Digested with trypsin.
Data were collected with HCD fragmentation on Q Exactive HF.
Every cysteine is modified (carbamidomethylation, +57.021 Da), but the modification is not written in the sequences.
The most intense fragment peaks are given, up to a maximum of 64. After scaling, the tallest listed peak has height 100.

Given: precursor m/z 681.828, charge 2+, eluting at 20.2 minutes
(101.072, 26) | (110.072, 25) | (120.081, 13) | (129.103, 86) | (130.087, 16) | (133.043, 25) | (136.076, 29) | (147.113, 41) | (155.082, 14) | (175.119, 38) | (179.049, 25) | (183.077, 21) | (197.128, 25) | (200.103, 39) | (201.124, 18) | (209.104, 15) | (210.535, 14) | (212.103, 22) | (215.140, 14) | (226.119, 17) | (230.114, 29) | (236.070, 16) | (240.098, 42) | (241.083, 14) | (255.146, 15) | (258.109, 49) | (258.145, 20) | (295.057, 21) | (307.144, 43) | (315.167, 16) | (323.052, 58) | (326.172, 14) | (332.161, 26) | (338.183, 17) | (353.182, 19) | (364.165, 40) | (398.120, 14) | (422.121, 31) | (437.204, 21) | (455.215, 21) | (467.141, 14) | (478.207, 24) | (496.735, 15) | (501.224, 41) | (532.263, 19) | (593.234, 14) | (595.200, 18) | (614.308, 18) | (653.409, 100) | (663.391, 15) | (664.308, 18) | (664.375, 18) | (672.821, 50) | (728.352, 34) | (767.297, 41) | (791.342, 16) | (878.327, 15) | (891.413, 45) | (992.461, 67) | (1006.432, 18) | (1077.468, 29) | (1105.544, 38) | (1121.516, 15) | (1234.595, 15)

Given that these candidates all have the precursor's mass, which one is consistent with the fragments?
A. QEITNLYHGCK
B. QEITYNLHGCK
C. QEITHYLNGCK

QEITYNLHGCK, option B. For the b and y ions, the match counts are 10 for A, 12 for B and 10 for C.

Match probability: 0.99
Peak identities: 147.113 = y1, 307.144 = y2, 364.165 = y3, 501.224 = y4, 614.308 = y5, 728.352 = y6, 891.413 = y7, 992.461 = y8, 496.735 = y8²⁺, 1105.544 = y9, 1234.595 = y10, 258.109 = b2, 129.103 = y1-H2O, 130.087 = y1-NH3, 240.098 = b2-H2O, 241.083 = b2-NH3, 353.182 = b3-H2O, 455.215 = b4-NH3, 101.072 = a1, 230.114 = a2, 672.821 = precursor-H2O²⁺, 197.128 = int(IT-H2O), 215.140 = int(IT), 110.072 = imm(H), 133.043 = imm(C(cam)), 136.076 = imm(Y)